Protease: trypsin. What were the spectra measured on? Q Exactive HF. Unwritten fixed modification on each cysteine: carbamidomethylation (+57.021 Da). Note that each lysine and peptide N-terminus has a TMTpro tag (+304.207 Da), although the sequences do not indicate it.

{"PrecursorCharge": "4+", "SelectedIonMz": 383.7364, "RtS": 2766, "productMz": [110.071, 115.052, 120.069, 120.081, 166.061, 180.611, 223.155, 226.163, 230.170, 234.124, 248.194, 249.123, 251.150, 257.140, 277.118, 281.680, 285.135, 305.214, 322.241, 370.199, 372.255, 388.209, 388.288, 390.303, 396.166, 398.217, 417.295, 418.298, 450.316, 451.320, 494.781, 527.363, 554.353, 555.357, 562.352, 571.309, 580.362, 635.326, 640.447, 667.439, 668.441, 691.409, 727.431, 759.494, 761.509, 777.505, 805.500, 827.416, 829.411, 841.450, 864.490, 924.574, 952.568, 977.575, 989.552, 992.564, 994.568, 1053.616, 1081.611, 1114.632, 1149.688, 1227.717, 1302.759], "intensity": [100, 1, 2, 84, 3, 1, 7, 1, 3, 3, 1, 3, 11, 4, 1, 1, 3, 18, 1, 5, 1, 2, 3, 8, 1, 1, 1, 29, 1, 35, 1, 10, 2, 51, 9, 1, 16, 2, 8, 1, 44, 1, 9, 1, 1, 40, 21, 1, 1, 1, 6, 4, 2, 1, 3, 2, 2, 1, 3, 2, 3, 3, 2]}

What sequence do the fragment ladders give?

Neutral precursor mass: 1530.916 Da, from m/z 383.7364 at charge 4+.

y ions in order from the C-terminus, measured from water plus a proton (19.018):
y1 451.320: +432.302 = K(+304.21)
y2 580.362: +129.042 = E
y3 727.431: +147.069 = F
y4 864.490: +137.059 = H
y5 977.575: +113.085 = L/I
y6 1114.632: +137.057 = H
What is left from the last y ion to MH+: 417.29 = L/I with the terminal +304.21

b ladder from the N-terminus, baseline proton = 1.007:
b1 418.298: +417.291 = L/I with the terminal +304.21
b2 555.357: +137.059 = H
b3 668.441: +113.084 = L/I
b4 805.500: +137.059 = H
b5 952.568: +147.068 = F
b6 1081.611: +129.043 = E
Delta (MH+ - H2O - last b): 432.30 = K(+304.21)

The matched peptide reads LHLHFEK and has a calculated mass of 1530.917 Da. The mass differences alone cannot distinguish L from I.

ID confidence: 99%
Peak identities: 110.07 is Imm-H; 120.08 is Imm-F; 555.36 is b2; 668.44 is b3; 777.51 is a4; 451.32 is y1; 418.30 is b1; 805.50 is b4; 305.21 is tag ion; 580.36 is y2; 251.15 is int. HL; 527.36 is a2; 727.43 is y3; 562.35 is y2-H2O; 640.45 is a3; 390.30 is a1; 223.16 is int. HL-CO; 864.49 is y4; 924.57 is a5; 257.14 is int. HF-CO; 285.14 is int. HF; 1081.61 is b6; 249.12 is int. FE-CO; 952.57 is b5; 1114.63 is y6; 388.21 is int. HLH; 281.68 is y2-H2O^2; 277.12 is int. FE; 977.58 is y5; 398.22 is int. LHF; 1053.62 is a6; 226.16 is y1^2